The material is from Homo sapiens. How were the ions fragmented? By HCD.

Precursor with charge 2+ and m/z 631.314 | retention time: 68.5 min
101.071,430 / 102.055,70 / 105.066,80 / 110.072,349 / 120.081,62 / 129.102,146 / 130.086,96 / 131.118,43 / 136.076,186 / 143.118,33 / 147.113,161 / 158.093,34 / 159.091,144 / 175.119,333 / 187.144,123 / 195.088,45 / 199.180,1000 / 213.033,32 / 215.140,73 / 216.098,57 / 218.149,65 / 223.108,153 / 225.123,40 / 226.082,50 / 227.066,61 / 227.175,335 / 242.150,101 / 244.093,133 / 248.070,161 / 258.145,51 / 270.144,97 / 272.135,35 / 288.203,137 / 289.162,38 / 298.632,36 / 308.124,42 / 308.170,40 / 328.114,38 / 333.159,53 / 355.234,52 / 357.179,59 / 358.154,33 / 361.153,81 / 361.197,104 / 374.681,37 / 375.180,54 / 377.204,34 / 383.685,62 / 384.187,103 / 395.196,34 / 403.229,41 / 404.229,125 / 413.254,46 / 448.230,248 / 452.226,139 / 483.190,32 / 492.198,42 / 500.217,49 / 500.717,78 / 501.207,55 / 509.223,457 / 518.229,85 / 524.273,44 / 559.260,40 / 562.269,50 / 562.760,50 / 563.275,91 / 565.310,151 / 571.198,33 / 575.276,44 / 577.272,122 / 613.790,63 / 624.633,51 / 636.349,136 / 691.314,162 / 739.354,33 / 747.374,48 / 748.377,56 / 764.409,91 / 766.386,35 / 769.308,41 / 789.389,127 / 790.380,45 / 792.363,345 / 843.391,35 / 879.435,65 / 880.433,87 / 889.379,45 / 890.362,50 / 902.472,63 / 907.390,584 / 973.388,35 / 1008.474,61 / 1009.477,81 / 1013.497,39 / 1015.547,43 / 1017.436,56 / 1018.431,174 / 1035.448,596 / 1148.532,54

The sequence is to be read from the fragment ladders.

The uncharged mass of the precursor at m/z 631.314 (2+) is 1260.613 Da.

Here is the y series, read from the C-terminus and starting from water plus a proton (19.018):
y1 175.119: +156.101 = R
y2 361.197: +186.078 = W
y3 448.230: +87.033 = S
y4 577.272: +129.042 = E
y5 691.314: +114.042 = N
y6 792.363: +101.049 = T
y7 907.390: +115.027 = D
y8 1035.448: +128.058 = Q
y9 1148.532: +113.084 = L/I
Taking the last y ion from MH+ leaves 113.09 = L/I

b series, N-terminal end first, starting from the mass of a proton (1.007):
b2 227.175: +226.168 = perhaps L/I + L/I
b3 355.234: +128.059 = Q

Calculated mass 1260.610 Da; matched peptide LLQDTNESWR. The masses do not tell L from I, so that choice is not read from the ladders.

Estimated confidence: 99%
Peaks accounted for: imm Q = 101.071; imm E = 102.055; y1-NH3 = 158.093; imm W = 159.091; y1 = 175.119; a2 = 199.180; int TN = 216.098; b2 = 227.175; int LQ = 242.150; int QD = 244.093; b3 = 355.234; int LQD = 357.179; y2 = 361.197; y3 = 448.230; y8-H2O²⁺ = 509.223; y8²⁺ = 518.229; y4-H2O = 559.260; y4 = 577.272; y5 = 691.314; y6 = 792.363; y7-H2O = 889.379; y7-NH3 = 890.362; y7 = 907.390; y8-H2O = 1017.436; y8-NH3 = 1018.431; y8 = 1035.448; y9 = 1148.532